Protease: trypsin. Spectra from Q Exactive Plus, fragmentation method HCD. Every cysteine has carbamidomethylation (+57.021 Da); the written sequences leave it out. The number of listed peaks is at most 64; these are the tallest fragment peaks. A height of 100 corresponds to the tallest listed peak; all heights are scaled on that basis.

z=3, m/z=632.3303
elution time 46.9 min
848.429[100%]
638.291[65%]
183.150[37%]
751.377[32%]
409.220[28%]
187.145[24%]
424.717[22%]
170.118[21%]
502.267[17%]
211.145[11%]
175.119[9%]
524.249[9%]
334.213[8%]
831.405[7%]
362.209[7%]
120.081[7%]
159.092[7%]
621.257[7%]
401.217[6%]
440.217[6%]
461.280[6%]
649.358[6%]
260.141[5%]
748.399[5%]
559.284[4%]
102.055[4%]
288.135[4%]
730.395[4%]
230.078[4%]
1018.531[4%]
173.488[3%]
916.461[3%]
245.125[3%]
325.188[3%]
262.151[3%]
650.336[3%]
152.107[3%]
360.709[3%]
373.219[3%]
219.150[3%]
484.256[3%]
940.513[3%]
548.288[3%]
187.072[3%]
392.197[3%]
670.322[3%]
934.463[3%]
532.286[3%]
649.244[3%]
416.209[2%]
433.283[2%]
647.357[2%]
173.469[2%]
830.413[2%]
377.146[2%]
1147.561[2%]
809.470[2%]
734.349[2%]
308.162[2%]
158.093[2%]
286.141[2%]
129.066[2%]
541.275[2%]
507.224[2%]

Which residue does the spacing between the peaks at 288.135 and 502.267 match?
Subtraction gives 214.132, which matches the residue mass of lysine (K) with hydroxyisobutyrylation (214.132).

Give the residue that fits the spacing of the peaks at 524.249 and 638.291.
Gap of 114.042 observed, consistent with residue mass 114.043 for asparagine (N).

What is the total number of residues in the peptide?
Its length is 15 residues.

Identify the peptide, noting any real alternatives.
TWK(+86.04)FVEGLPINDFSR, probability 0.90

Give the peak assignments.
E immonium 102.055
F immonium 120.081
y1-NH3 158.093
W immonium 159.092
y1 175.119
internal LP-CO 183.150
internal EG 187.072
internal LP 211.145
internal ND 230.078
y2-NH3 245.125
a2 260.141
y2 262.151
internal VEG 286.141
b2 288.135
internal PIN 325.188
internal K(+86.04)F-CO 334.213
internal K(+86.04)F 362.209
internal NDF 377.146
y3-NH3 392.197
internal WK(+86.04) 401.217
y3 409.220
y7-NH3++ 416.209
y7++ 424.717
internal PIND 440.217
internal K(+86.04)FV 461.280
b3-H2O 484.256
b3 502.267
y4-NH3 507.224
y4 524.249
internal WK(+86.04)F 548.288
y5-NH3 621.257
y5 638.291
internal WK(+86.04)FV 647.357
b5-H2O 730.395
y6-NH3 734.349
b5 748.399
y6 751.377
y7-H2O 830.413
y7-NH3 831.405
y7 848.429
b7-H2O 916.461
b7 934.463
y9 1018.531

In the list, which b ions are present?
b2, b3, b5 and b7.

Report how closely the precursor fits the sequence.
Computed m/z 632.3281, giving +3.5 ppm error.

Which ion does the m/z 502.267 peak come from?
m/z 502.267 is assigned as b3, that is, the first 3 residues (TWK), charge 1+.